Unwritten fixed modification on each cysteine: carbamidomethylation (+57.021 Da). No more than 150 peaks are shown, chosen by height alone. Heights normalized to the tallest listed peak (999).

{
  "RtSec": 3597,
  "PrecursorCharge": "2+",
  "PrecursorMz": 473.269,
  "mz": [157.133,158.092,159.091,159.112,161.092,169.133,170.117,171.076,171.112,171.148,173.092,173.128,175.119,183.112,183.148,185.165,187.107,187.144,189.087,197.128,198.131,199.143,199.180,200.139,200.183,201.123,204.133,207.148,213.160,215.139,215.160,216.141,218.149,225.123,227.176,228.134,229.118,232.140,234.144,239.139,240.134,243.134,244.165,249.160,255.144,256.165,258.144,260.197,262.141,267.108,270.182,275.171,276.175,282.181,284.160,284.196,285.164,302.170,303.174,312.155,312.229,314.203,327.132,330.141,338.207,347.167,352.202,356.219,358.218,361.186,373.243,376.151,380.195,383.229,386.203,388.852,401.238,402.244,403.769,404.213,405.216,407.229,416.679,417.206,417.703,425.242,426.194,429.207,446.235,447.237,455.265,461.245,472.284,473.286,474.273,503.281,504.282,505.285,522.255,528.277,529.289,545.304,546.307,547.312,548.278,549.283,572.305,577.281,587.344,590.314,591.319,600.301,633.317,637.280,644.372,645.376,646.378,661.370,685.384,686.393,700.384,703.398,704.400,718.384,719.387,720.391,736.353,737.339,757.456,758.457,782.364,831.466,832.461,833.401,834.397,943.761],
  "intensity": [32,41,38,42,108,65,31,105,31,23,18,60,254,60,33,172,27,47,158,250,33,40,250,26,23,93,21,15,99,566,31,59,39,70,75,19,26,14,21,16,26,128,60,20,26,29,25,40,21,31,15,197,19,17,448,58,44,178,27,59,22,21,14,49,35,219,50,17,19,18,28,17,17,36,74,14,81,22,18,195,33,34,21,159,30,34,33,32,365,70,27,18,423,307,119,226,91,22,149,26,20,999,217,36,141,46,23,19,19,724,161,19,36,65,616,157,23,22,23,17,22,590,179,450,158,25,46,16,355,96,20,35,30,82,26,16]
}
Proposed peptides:
- EILSVEGAK (very likely)
PTMs: none | Chemical formula: C41H72N10O15 | Monoisotopic mass: 944.5179 Da | Share of listed intensity explained: 28% | Bond coverage: 6 of 8 | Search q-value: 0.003 | Taxon: Aquifex aeolicus | Precursor neutral mass: 944.523 Da | Stretches of unproven order: E1-I2, A8-K9
Ion assignments: 218.149 y(2)+, 275.171 y(3)+, 404.213 y(4)+, 503.281 y(5)+, 590.314 y(6)+, 703.398 y(7)+, 352.202 y(7)++, 243.134 b(2)+, 356.219 b(3)+, 200.139 y(2)-H2O+, 201.123 y(2)-NH3+, 258.144 y(3)-NH3+, 386.203 y(4)-H2O+, 572.305 y(6)-H2O+, 685.384 y(7)-H2O+, 225.123 b(2)-H2O+, 338.207 b(3)-H2O+, 425.242 b(4)-H2O+, 215.139 a(2)+, 216.141 a(2)+ isotope, 276.175 y(3)+ isotope, 405.216 y(4)+ isotope, 504.282 y(5)+ isotope, 505.285 y(5)+ 2nd isotope, 591.319 y(6)+ isotope, 686.393 y(7)-H2O+ isotope, 704.400 y(7)+ isotope

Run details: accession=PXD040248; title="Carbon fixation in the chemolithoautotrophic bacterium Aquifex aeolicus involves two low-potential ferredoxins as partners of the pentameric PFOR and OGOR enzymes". The material is from Aquifex aeolicus. Sample conditions: strain: VF5; material: cells; medium: SME mineral medium with thiosulfate under H2/CO2; time: late exponential phase; extract: total protein extract (5% SDS), S-Trap digestion. The digestion used trypsin. Precursors were fragmented using HCD; instrument: Q Exactive.